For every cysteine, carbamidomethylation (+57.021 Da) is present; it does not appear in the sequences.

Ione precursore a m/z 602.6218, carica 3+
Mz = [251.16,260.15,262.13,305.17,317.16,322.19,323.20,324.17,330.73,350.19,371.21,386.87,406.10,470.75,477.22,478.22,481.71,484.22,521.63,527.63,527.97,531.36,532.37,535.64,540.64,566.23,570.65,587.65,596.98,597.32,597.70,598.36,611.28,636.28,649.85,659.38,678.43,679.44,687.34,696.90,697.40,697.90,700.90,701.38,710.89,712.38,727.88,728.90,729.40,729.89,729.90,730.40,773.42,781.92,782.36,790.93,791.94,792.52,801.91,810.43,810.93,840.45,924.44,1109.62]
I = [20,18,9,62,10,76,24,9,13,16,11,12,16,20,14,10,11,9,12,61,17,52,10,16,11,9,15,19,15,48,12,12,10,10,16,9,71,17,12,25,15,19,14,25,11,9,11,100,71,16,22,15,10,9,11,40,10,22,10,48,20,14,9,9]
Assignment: WYGGM[Oxidation]STDTIFVERK
Confidence in the match: 99%
Could also be: -
Mods: oxidation on M5
Calculated mass: 1804.8454 Da
Error: -1.0 ppm
Explained intensity: 30%
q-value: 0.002
Protein: Vacuolar transporter chaperone complex subunit 4 (VTC4, P47075)
Taxon: Saccharomyces cerevisiae
Order not fixed by the main ion series: G3-M5, S6-I10, V12-K15
Labelled peaks: a2+ 322.19 | b2+ 350.19 | y4+ 531.36 | y4+ isotope 532.37 | p-H2O+++ 596.98 | b5+ 611.28 | y5+ 678.43 | y5+ isotope 679.44 | y13++ 728.90 | y14++ 810.43

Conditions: Sample origin: Saccharomyces cerevisiae. Sample details: strain: BY4741; material: isolated vacuoles; genotype: wild type; time: stationary phase. Proteins were subjected to digestion with trypsin. Expect fragment mass errors of up to 0.5 m/z.